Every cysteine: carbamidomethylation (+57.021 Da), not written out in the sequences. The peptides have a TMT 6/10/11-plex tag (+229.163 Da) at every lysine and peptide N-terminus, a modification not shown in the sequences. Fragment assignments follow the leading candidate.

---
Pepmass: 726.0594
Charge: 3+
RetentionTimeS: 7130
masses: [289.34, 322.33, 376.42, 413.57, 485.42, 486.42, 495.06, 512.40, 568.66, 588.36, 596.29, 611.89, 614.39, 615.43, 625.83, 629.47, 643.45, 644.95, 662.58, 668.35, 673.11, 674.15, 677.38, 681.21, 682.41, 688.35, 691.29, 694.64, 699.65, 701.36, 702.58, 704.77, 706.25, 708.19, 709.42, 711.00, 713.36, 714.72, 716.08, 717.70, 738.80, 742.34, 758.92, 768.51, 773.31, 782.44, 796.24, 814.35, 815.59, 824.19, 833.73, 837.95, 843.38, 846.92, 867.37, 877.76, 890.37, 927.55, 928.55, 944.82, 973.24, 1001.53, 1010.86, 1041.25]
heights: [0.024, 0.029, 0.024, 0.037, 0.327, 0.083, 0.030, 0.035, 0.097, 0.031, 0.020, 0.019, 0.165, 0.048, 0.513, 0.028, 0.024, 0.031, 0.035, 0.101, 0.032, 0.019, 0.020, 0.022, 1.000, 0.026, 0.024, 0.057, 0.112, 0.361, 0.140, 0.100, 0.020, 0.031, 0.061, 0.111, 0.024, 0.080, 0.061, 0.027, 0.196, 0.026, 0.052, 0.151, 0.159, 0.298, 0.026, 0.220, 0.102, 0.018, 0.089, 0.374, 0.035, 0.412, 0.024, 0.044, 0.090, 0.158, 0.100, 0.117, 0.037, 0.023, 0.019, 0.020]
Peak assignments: {"y(5)": 485.42, "y(5) M+1": 486.42, "b(7)^2+": 568.66, "y(6)": 614.39, "y(6) M+1": 615.43, "b(3)": 629.47, "y(7)": 701.36, "b(10)^2+": 738.80, "y(8)": 814.35, "b(12)^2+": 846.92, "y(9)": 927.55, "y(9) M+1": 928.55, "b(14)^2+": 944.82, "b(15)^2+": 973.24, "b(16)^2+": 1001.53}
Rank 1: HVYLTYENLLSEPVGGR [99%]
Modified residues: only the fixed ones; Molecular formula: C96[13C]4H155N24[15N]O29; Calculated monoisotopic mass: 2175.1527 Da; Error: +1.7 ppm; Intensity explained: 35%; Backbone bonds with an ion: 10 of 16; Protein: Mediator of RNA polymerase II transcription subunit 14 (MED14, O60244); Protein positions: 744-760; Organism: Homo sapiens; Neutral mass: 2175.156 Da; Order not shown by the fragments: H1-Y3, L4-E7, P13-V14

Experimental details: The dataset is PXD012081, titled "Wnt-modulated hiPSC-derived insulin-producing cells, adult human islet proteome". The sample under study is from Homo sapiens. Recorded for this sample: run type: fraction series; material: hiPSC-derived pancreatic endocrine cells and adult pancreatic islets (mixed in TMT pool); extract: basic pH reversed-phase peptide fraction. The peptides come from proteins digested with trypsin. Spectra were acquired by CID fragmentation; the instrument was Orbitrap Fusion. Low-resolution MS/MS; allow 0.5 m/z on fragment masses.